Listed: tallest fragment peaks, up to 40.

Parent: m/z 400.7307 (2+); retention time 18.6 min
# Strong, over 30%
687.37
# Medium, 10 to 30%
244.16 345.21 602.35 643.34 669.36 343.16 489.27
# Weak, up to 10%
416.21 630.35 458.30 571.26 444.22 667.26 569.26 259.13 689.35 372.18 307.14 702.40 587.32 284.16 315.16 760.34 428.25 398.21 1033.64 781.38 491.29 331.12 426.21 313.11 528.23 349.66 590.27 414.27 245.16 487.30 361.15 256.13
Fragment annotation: 244.16 y2+ +PK, 345.21 y3+ +T, 458.30 y4+ +L, 630.35 y6+ +GD, 687.37 y7+ +G, 343.16 b4+, 669.36 y7-H2O+, 315.16 a4+
Candidates, best first:
1. LGGDLTPK	99%
Calculated monoisotopic mass: 799.4440 Da | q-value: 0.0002 | Protein match: Energy-dependent translational throttle protein EttA (ettA, A0A1M5SNN9) | Organism: Flavobacterium johnsoniae | Residues whose order the peaks leave open: G3-D4, P7-K8

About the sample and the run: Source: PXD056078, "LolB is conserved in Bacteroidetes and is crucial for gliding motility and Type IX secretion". The sample under study is from Flavobacterium johnsoniae. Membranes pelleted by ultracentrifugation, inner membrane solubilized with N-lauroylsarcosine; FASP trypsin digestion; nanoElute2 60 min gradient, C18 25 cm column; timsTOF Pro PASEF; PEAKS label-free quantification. Proteins were digested with trypsin. Source instrument: timsTOF Pro.